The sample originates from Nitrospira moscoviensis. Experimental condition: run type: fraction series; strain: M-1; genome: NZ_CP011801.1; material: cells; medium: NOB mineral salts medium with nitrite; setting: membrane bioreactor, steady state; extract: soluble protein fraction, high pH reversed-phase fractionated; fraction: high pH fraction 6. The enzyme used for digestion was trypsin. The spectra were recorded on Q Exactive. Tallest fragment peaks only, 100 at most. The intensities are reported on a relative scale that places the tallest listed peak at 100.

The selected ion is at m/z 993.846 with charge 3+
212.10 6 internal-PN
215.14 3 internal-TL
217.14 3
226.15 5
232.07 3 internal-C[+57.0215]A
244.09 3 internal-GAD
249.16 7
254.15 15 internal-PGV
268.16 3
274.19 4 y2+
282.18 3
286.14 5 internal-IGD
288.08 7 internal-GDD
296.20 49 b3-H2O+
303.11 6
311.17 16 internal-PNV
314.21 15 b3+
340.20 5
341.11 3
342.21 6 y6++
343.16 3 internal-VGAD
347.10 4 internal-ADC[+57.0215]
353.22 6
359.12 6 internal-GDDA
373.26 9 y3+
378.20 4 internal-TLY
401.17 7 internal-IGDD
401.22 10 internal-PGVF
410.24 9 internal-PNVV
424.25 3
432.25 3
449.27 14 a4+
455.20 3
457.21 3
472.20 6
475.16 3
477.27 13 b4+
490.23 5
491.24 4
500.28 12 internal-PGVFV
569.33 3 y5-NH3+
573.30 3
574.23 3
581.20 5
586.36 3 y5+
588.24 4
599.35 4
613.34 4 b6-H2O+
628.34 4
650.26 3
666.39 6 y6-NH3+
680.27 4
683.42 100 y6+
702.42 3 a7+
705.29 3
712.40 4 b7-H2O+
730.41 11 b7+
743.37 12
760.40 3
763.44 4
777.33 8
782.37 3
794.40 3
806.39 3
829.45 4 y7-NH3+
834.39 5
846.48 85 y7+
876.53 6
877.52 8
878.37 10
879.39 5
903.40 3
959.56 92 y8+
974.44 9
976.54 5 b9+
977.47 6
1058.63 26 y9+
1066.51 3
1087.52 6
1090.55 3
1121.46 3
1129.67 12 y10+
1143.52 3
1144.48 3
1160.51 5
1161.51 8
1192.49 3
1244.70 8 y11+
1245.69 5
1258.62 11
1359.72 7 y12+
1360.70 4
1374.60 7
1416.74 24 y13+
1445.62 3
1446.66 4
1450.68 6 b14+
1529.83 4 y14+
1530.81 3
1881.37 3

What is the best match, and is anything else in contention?
1) VTLYPGVFVGADC[+57.0215]AIGDDAVLYPNVVVR (high, 99%)

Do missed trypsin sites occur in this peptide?
None present.

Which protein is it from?
UDP-3-O-acylglucosamine N-acyltransferase (lpxD, A0A0K2GBE5), residues 139 to 166.

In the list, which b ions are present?
b3, b4, b7, b9 and b14.

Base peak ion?
The ion at m/z 683.42 is y6+, corresponding to the last 6 residues (PNVVVR), charge 1+.